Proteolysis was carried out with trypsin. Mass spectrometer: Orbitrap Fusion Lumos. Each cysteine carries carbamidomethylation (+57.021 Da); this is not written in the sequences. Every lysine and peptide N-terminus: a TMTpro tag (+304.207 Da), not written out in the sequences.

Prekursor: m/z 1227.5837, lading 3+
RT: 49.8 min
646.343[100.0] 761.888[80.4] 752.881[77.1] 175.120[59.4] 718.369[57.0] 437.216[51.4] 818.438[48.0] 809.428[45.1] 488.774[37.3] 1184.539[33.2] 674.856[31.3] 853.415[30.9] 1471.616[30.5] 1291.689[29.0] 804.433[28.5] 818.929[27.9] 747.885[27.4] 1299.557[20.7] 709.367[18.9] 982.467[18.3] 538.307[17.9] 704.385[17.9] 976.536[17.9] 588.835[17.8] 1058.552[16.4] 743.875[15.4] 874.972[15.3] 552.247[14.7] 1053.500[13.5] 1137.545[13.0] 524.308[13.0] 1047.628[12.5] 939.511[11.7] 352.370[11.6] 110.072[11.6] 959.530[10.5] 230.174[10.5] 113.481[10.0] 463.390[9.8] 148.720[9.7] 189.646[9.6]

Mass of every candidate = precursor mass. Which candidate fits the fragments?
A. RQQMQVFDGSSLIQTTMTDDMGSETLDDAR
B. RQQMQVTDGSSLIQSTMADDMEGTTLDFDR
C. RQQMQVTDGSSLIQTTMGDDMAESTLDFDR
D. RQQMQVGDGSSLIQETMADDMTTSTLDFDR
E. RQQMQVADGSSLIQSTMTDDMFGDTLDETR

Answer: C
Matched b and y ions by option: 4 for A, 17 for B, 20 for C, 7 for D and 7 for E.

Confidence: confident
Peak assignments: 175.120 is y1 +R, 437.216 is y3 +FD, 552.247 is y4 +D, 853.415 is y7 +STL, 982.467 is y8 +E, 1053.500 is y9 +A, 1184.539 is y10 +M, 1299.557 is y11 +D, 1471.616 is y13 +GD, 976.536 is b5, 488.774 is b5++, 538.307 is b6++ +V, 588.835 is b7++ +T, 1291.689 is b8 +D, 646.343 is b8++, 674.856 is b9++ +G, 718.369 is b10++ +S, 761.888 is b11++ +S, 818.438 is b12++ +L, 874.972 is b13++ +I, 959.530 is b5-NH3, 709.367 is b10-H2O++, 752.881 is b11-H2O++, 809.428 is b12-H2O++